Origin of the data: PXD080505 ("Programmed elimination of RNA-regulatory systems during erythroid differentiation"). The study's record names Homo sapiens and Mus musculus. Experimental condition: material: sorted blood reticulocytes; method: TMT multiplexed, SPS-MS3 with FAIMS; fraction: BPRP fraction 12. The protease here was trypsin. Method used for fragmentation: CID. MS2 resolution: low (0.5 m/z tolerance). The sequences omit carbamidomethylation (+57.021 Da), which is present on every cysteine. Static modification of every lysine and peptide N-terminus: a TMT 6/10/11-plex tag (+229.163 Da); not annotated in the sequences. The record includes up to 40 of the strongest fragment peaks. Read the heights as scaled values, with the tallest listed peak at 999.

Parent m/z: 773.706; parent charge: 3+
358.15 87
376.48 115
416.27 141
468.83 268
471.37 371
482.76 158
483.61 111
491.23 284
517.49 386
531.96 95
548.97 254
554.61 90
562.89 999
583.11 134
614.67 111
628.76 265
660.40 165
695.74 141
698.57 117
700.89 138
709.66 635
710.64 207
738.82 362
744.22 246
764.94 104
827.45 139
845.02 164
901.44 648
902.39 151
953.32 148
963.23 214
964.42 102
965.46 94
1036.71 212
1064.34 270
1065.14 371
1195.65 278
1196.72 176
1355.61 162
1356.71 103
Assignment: QIPSDGHCMYGALEDQLR (confident)
Chemical formula: C95[13C]4H156N27[15N]O32S2; Calculated monoisotopic mass: 2318.0986 Da; Share of listed intensity explained: 59%; Cleavages seen: 11 of 17; Protein match: Deubiquitinase OTUD6B (Otud6b, Q8K2H2); Precursor neutral mass: 2318.096 Da
What each peak is: 358.15 b1; 416.27 y3; 471.37 b2; 482.76 b7²⁺; 517.49 y13³⁺; 562.89 b8²⁺; 628.76 b9²⁺; 660.40 y5; 700.89 b10-H2O²⁺; 709.66 b10²⁺; 738.82 b11²⁺; 764.94 b12-H2O²⁺; 827.45 b6; 901.44 y8; 902.39 y8 M+1; 1195.65 y10; 1196.72 y10 M+1; 1355.61 y11; 1356.71 y11 M+1